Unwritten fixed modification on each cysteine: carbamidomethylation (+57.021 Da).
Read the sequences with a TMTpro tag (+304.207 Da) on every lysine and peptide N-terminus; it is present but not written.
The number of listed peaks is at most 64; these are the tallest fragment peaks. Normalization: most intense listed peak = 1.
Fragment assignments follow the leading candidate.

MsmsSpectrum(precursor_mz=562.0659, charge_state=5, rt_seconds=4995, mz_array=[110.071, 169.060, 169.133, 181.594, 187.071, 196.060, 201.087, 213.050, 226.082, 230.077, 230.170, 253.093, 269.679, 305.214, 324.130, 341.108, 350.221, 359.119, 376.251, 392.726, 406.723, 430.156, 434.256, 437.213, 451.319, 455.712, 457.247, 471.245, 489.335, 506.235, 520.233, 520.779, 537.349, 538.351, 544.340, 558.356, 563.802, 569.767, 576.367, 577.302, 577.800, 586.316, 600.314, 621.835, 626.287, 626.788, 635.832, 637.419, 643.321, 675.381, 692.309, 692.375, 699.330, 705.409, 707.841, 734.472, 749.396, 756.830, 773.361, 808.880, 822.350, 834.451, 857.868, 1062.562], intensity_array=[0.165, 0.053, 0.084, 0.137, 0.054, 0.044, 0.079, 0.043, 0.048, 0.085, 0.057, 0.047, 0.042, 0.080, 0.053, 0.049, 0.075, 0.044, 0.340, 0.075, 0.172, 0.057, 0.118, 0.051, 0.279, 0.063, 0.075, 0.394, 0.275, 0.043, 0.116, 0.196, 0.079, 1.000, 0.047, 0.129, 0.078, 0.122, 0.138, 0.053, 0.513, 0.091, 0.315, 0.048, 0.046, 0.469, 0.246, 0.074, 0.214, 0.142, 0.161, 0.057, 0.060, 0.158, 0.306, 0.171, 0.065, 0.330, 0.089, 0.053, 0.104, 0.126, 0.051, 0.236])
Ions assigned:
- y2+, 538.351
- b8-H3PO4++, 577.800
- b8++, 626.788
- b6-H3PO4++, 471.245
- b1+, 376.251
- b10++, 756.830
- b10-H3PO4++, 707.841
- y1+, 451.319
- b9-H3PO4++, 643.321
- b7-H3PO4++, 520.779
- b5-H3PO4++, 406.723
- y4+, 734.472
- immonium H, 110.071
- b9++, 692.309
- b4-H3PO4+, 675.381
- b7++, 569.767
- b6++, 520.233
- b11++, 822.350
- b4+, 773.361
- internal-ND, 230.077
- tag ion, 305.214
- internal-AE, 201.087
- y3+, 637.419
- b5++, 455.712
- internal-AEND, 430.156
- b12-H3PO4++, 808.880
- b12++, 857.868
- internal-END-H2O, 341.108
- b3-H3PO4+, 544.340
- internal-END, 359.119
- y2++, 269.679
Candidate: AVS(ph)MHEVNMEMAENDPVSK - confident, 99%
Elemental formula: C102[13C]14H191N26[15N]4O41PS3
Share of listed intensity explained: 65%
Bond coverage: 14 of 18
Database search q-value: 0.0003
Order taken from the database: V2-M4, E13-D15

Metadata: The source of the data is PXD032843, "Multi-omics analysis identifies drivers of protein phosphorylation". This one is from Mus musculus. The study asks which genetic factors drive protein phosphorylation across genetically diverse mice. Heart, kidney and liver from one male and one female mouse of each of 58 Collaborative Cross strains were profiled for proteins, phosphopeptides and transcripts. Phosphorylation QTL were mapped and mediation analysis identified kinases and other regulators. Each run is a TMT multiplex of many mice. Digestion of the proteins employed trypsin. The peptide ions were fragmented by HCD.